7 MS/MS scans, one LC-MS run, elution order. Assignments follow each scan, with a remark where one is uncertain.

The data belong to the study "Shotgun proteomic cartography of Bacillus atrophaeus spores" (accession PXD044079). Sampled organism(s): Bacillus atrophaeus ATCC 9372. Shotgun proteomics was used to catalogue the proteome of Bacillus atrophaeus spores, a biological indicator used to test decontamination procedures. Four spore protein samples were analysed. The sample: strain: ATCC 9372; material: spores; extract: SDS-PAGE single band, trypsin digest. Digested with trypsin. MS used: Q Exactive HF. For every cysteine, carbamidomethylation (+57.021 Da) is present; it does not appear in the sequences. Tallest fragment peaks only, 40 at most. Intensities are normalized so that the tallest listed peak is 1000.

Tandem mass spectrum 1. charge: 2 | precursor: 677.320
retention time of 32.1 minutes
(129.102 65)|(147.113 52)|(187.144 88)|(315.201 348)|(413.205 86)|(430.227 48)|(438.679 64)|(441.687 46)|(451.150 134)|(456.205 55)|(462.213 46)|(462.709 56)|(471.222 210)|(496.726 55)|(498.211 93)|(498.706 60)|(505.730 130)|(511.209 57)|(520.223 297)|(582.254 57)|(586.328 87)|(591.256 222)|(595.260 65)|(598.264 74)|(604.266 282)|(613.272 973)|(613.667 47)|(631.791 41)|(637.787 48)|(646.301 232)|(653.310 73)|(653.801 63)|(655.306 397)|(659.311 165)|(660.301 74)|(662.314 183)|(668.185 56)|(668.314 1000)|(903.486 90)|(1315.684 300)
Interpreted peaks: 668.314 precursor-H2O++ | 315.201 y3 | 520.223 b9++ | 604.266 b11++ | 505.730 y9++ | 187.144 a2 | 586.328 y5 | 413.205 y4-NH3 | 595.260 b11-H2O++ | 129.102 y1-H2O | 511.209 b9-H2O++ | 462.709 b8++ | 496.726 y9-H2O++ | 147.113 y1 | 430.227 y4
Best match: TIEVSAERDPAK plus a calcium ion in place of two protons (+37.947 Da), site not determined - 0.90

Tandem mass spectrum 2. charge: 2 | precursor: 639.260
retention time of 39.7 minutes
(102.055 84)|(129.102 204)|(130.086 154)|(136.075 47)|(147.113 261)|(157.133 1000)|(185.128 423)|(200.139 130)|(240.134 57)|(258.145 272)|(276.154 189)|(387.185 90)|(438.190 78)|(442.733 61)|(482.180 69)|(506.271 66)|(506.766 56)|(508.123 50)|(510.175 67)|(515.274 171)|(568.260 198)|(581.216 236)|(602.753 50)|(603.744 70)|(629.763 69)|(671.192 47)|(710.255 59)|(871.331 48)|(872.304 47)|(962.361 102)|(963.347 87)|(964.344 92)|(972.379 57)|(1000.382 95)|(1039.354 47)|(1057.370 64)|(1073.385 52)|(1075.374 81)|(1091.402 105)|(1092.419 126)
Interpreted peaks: none made
Best match: unknown

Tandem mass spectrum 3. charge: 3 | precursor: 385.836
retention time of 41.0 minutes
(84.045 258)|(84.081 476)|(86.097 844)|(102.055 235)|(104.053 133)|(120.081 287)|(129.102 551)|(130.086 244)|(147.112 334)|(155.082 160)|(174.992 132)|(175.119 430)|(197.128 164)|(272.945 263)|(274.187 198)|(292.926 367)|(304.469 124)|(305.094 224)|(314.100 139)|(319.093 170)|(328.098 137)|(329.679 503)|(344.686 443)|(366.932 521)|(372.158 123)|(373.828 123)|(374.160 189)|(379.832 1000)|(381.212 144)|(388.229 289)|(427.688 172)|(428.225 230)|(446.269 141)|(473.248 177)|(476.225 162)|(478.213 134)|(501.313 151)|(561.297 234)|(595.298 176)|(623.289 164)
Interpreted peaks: 379.832 precursor-H2O+++ | 86.097 L/I immonium | 175.119 y1 | 388.229 y3 | 84.045 E-H2O immonium | 102.055 a1 | 274.187 y2 | 427.688 y7++ | 501.313 y4 | 478.213 y8++
Best match: EATGEELNVR and a calcium ion in place of two protons (+37.947 Da), position not fixed by the fragments - 0.90

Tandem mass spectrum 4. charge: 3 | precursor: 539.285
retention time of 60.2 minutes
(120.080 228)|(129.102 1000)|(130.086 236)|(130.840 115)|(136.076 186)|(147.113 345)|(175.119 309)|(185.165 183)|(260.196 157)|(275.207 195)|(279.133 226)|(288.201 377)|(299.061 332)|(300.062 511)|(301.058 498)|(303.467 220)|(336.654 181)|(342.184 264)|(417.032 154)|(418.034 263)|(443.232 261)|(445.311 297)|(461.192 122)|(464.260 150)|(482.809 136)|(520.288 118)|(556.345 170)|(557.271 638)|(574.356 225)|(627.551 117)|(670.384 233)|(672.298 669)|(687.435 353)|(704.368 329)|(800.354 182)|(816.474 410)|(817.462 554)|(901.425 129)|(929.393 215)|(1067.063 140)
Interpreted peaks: 129.102 y1-H2O | 672.298 b6 | 557.271 b5-H2O | 816.474 y7 | 687.435 y6 | 147.113 y1 | 445.311 y4 | 342.184 b3-H2O | 443.232 b4-H2O | 130.086 y1-NH3 | 574.356 y5 | 929.393 b8 | 275.207 y2 | 800.354 b7 | 556.345 y5-H2O | 464.260 y8-NH3++
Best match: M(ox)IVTND(-h2o)QELEGLKK - 0.60 / M(ox)IVT(-h2o)NDQELEGLKK - 0.25
Localization is not certain.

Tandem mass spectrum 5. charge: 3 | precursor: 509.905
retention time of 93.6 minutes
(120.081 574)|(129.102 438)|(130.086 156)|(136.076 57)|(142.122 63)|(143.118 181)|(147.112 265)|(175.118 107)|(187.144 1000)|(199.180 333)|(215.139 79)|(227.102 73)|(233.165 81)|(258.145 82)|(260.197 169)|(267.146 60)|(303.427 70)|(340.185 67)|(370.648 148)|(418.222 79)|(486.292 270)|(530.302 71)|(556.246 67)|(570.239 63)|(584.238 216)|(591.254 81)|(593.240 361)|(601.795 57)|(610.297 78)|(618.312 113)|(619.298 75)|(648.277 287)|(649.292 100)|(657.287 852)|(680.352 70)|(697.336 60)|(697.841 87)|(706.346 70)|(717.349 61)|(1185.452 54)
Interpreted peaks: 187.144 a2 | 657.287 y13++ | 120.081 F immonium | 129.102 y1-H2O | 648.277 y13-H2O++ | 147.112 y1 | 130.086 y1-NH3 | 618.312 y6 | 258.145 y2-H2O | 215.139 b2
Best match: TIGGFPEAVAEAAEK plus a calcium ion in place of two protons (+37.947 Da), site not determined - 0.40

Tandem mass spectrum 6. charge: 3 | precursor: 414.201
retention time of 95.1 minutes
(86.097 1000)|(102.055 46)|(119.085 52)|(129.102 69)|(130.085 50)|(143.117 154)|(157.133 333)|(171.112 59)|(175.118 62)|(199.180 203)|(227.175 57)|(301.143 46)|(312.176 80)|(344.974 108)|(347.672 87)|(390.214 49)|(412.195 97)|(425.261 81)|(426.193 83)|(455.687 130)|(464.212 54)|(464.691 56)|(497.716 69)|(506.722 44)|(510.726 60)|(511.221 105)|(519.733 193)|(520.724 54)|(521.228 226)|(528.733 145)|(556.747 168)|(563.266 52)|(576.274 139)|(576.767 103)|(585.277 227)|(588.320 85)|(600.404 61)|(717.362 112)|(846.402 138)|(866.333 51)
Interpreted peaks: 86.097 L/I immonium | 157.133 a2 | 585.277 y10++ | 519.733 y9-H2O++ | 143.117 int LG-CO | 528.733 y9++ | 576.274 y10-H2O++ | 576.767 y10-NH3++ | 129.102 y1-H2O | 171.112 int LG | 464.212 y8++ | 130.085 y1-NH3 | 390.214 y3 | 102.055 E immonium
Best match: ALETLGVEWGK with a calcium ion in place of two protons (+37.947 Da) (unlocalised) - 0.40

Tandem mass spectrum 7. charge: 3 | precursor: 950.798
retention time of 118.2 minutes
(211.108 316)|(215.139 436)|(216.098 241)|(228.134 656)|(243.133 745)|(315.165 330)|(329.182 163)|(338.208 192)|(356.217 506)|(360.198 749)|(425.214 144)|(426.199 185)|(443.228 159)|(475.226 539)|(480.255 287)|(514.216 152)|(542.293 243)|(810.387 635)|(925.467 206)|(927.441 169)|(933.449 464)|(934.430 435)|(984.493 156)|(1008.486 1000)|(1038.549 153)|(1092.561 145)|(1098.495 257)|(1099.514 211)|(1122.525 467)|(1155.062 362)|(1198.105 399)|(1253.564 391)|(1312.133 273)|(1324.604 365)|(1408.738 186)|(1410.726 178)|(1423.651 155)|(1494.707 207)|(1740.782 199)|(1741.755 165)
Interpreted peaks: 1008.486 y9 | 360.198 y3 | 228.134 b2 | 810.387 y7 | 475.226 y4 | 1122.525 y10 | 1253.564 y11 | 1324.604 y12 | 1155.062 y21++ | 315.165 int TNV | 211.108 b2-NH3 | 1312.133 y24++ | 1098.495 y20++ | 542.293 b5 | 216.098 int TN | 1494.707 y14 | 1740.782 y16 | 426.199 b4-NH3 | 927.441 y17++ | 329.182 b3 | 443.228 b4 | 1423.651 y13 | 425.214 b4-H2O
Best match: VQTNVLNDIIMDAVAMNPTPTHN(deam)GQR - 0.98
Modifications: deamidation on N23; Explained intensity: 62%; Bond coverage: 16 of 25